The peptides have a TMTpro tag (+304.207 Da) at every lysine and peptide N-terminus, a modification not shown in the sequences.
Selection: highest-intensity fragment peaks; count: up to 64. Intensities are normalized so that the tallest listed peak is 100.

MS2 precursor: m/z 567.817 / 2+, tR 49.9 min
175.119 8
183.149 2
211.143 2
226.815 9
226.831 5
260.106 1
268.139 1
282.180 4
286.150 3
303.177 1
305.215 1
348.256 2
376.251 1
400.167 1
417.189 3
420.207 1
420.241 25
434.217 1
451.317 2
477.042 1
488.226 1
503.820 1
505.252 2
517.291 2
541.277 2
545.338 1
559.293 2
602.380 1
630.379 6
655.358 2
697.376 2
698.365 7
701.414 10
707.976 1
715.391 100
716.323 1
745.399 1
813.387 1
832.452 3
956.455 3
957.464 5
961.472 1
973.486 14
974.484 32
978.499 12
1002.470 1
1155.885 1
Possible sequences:
* DPLAMQR, 99%
Mods: only the fixed ones
Theoretical neutral mass: 1133.6188 Da
Intensity explained: 64%
Observed mass: 1133.619 Da
Explained peaks:
mz,ion
175.119,y1
183.149,int. PL-28
211.143,int. PL
260.106,int. MQ
282.180,int. PLA
286.150,y2-17
303.177,y2
305.215,tag ion
417.189,y3-17
420.241,b1
434.217,y3
488.226,y4-17
505.252,y4
517.291,b2
541.277,int. PLAMQ
602.380,a3
630.379,b3
698.365,y6-17
701.414,b4
715.391,y6
832.452,b5

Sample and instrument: For digestion, trypsin was used. MS instrument: Orbitrap Fusion Lumos.